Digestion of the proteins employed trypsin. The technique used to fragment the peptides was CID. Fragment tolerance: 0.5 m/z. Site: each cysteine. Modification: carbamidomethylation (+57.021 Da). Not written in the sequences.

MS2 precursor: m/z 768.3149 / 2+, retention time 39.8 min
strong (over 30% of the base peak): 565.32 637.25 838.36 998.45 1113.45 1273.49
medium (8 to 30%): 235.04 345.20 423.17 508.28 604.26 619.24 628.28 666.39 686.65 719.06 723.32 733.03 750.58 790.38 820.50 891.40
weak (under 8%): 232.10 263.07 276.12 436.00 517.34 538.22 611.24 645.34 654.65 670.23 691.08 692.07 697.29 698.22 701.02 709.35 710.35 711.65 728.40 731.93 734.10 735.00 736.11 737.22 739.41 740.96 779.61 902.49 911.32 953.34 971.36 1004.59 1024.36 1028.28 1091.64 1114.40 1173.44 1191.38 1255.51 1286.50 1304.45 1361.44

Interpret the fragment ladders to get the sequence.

The 2+ precursor ion, m/z 768.3149, has neutral mass 1534.615 Da.

y series, reading in from the C-terminus, initial value water plus a proton (19.018):
y2 232.10: +213.08 = possibly G + R, or N + V (order not shown)
y3 345.20: +113.10 = L/I
y4 508.28: +163.08 = Y
y5 565.32: +57.04 = G
y6 666.39: +101.07 = T
y7 723.32: +56.93 = G
y8 838.36: +115.04 = perhaps D
y9 998.45: +160.09 = C(+57.02)
y10 1113.45: +115.00 = D
y11 1273.49: +160.04 = C(+57.02)
From the last y ion to the intact peptide (MH+): 262.13 = possibly D + F, or D + M(+15.99), or M + M, or V + Y (order not shown)

b ladder (N-terminus first), start = proton (1.007):
b2 263.07: +262.06 = possibly D + F, or D + M(+15.99), or M + M, or V + Y (order not shown)
b3 423.17: +160.10 = C(+57.02)
b4 538.22: +115.05 = D
b5 698.22: +160.00 = C(+57.02)
b 971.36: +273.14 = possibly C(+57.02) + L/I, or S + W (order not shown)
b 1028.28: +56.92 = G
b 1191.38: +163.10 = Y
b 1304.45: +113.07 = L/I
b 1361.44: +56.99 = G
From the final b ion to the whole peptide (MH+ minus water): 156.17 = R

So far the sequence reads [262.06]CDC[115.04]GTGYLGR, with masses in place of the unread parts. Mass does not tell L from I, so L stands for either.

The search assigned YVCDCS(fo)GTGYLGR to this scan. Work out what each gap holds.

262.06 = YV (calculated 262.132)
115.04 = S(fo) (calculated 115.027)
The whole peptide comes to 1534.618 Da, against 1534.615 measured.

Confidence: strong, 90%
Ions assigned: y2 = 232.10 | y3 = 345.20 | y4 = 508.28 | y5 = 565.32 | y6 = 666.39 | y7 = 723.32 | y8 = 838.36 | y9 = 998.45 | y10 = 1113.45 | y11 = 1273.49 | y11^2 = 637.25 | y12^2 = 686.65 | b2 = 263.07 | b3 = 423.17 | b4 = 538.22 | b5 = 698.22 | b8 = 971.36 | b9 = 1028.28 | b10 = 1191.38 | b11 = 1304.45 | b12 = 1361.44 | y11-18 = 1255.51 | y11-18^2 = 628.28 | b8-18 = 953.34 | b10-18 = 1173.44 | b11-18 = 1286.50 | a2 = 235.04 | a5 = 670.23 | y10 isotope = 1114.40